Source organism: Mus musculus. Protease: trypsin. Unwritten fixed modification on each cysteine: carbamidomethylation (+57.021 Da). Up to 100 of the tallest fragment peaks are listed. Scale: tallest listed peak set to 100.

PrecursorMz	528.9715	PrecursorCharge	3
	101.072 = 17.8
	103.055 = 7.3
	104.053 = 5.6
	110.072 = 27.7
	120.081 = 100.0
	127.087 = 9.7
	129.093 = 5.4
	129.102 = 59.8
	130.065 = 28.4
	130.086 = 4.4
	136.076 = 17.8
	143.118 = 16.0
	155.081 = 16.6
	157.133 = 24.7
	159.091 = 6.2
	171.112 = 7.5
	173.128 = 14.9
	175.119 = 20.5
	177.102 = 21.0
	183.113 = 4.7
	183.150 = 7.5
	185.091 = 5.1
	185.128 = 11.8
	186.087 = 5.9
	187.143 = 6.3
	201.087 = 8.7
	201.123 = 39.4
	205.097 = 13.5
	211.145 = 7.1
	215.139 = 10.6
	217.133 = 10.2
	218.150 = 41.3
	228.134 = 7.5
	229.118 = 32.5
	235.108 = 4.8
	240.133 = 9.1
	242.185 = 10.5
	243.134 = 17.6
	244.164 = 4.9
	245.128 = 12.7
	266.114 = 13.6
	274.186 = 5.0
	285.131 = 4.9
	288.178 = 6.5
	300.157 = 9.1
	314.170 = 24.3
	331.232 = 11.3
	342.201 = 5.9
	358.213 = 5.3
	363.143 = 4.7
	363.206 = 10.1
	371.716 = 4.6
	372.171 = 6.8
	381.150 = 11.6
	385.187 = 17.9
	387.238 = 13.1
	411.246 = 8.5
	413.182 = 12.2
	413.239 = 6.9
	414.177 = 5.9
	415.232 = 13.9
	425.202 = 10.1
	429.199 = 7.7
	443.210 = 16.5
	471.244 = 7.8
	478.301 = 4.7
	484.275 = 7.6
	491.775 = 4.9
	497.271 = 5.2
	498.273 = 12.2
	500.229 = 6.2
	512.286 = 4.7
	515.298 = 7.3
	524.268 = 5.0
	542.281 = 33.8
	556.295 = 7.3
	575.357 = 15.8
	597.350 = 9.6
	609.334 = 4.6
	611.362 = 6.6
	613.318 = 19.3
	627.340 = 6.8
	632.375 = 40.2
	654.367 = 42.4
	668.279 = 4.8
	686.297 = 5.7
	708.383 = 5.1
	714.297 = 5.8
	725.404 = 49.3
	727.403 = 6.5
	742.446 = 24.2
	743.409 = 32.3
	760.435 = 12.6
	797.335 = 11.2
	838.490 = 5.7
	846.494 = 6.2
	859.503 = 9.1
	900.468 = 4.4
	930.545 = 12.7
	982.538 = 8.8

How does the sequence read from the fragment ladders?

Precursor (3+) at m/z 528.9715: neutral mass 1583.893 Da.

y series, C-terminal end first, starting from the mass of water plus a proton (19.018):
y2 218.150: +199.132 = a gap that may be A + K (this step gives no order)
y3 331.232: +113.082 = L/I
y4 478.301: +147.069 = F
y5 575.357: +97.056 = P
y6 632.375: +57.018 = G
y7 760.435: +128.060 = Q
y8 859.503: +99.068 = V
y9 930.545: +71.042 = A
From the last y ion to the whole peptide (MH+): 654.35 = an open gap

b series from the N-terminal end, starting value H+ (1.007):
b2 229.118: +228.111 = a gap that may be D + L/I, or E + V, or M + P (this step gives no order)
b3 342.201: +113.083 = L/I
b4 471.244: +129.043 = E
b5 542.281: +71.037 = A

The complement of y 930.545 lies 113.08 from b 542.281: L/I

These singly charged ions give only part of the sequence: (228.111 Da)LEALAVQGPFL(199.132 Da). Read L as L or I.

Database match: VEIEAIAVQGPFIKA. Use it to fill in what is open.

Gap 228.111 -> VE (228.111)
Gap 199.132 -> KA (199.132)
The peptide's calculated mass is 1583.892 Da.

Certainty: 0.99
Explained peaks: 101.07 Imm-Q, 120.08 Imm-F, 201.12 a2, 218.15 y2, 229.12 b2, 288.18 y5++, 314.17 int. IEA, 331.23 y3, 342.20 b3, 358.21 int. PFI, 415.23 int. GPFI, 443.21 int. EIEA, 471.24 b4, 478.30 y4, 524.27 b5-H2O, 542.28 b5, 575.36 y5, 632.38 y6, 708.38 b7-H2O, 743.41 y14++, 760.44 y7, 859.50 y8, 930.55 y9